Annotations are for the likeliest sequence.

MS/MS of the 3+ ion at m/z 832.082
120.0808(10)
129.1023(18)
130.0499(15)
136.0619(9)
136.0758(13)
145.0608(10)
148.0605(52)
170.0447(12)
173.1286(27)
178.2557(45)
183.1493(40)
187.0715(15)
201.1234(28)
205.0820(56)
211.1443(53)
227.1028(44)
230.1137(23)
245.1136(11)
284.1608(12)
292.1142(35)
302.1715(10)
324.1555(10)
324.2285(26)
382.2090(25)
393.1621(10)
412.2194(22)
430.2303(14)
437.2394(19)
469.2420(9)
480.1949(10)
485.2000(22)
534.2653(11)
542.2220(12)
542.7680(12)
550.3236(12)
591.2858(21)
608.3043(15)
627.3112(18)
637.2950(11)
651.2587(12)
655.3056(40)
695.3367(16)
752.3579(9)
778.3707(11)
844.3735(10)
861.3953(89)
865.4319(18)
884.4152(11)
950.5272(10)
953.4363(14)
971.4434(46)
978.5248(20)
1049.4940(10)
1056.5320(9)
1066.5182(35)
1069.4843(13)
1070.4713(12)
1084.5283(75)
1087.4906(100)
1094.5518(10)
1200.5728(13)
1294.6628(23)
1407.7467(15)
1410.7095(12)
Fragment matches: 130.0499 is y1-H2O | 145.0608 is internal SG | 148.0605 is y1 | 173.1286 is a2 | 183.1493 is internal LP-CO | 187.0715 is y2-H2O | 201.1234 is b2 | 205.0820 is y2 | 211.1443 is internal LP | 227.1028 is internal PE | 230.1137 is internal TQ | 284.1608 is b3-H2O | 292.1142 is y3 | 302.1715 is b3 | 324.1555 is internal PEP | 324.2285 is internal LPL | 382.2090 is internal PLGN | 393.1621 is y4 | 412.2194 is b4-H2O | 430.2303 is b4 | 437.2394 is internal LPEP | 469.2420 is internal PLGNS | 480.1949 is y5 | 485.2000 is internal PSDGQ | 542.2220 is internal PSDGQG | 550.3236 is internal PLLPE | 608.3043 is internal PEPLGN | 651.2587 is y7 | 844.3735 is y9-NH3 | 861.3953 is y9 | 953.4363 is b10-H2O | 971.4434 is b10 | 1056.5320 is a11 | 1066.5182 is b11-H2O | 1069.4843 is y11-H2O | 1070.4713 is y11-NH3 | 1084.5283 is b11 | 1087.4906 is y11 | 1200.5728 is y12 | 1294.6628 is b13 | 1407.7467 is b14 | 1410.7095 is y14
Putative peptide: SLTQPSDGQGLPLLPEPLGNSTSGE
Match confidence: confident, 99%
Lower-ranked matches: none found
Modified residues: none
Chemical formula: C106H172N28O41
Calculated monoisotopic mass: 2493.2235 Da
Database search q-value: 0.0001
Neutral mass: 2493.224 Da

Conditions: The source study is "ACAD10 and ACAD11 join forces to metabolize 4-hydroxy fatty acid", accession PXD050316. Derived from Homo sapiens. Experimental condition: material: cell lysate affinity pull-down; extract: anti-HA pull-down. Proteins were proteolysed with Glu-C. Instrument and fragmentation method: Orbitrap Fusion Lumos, HCD.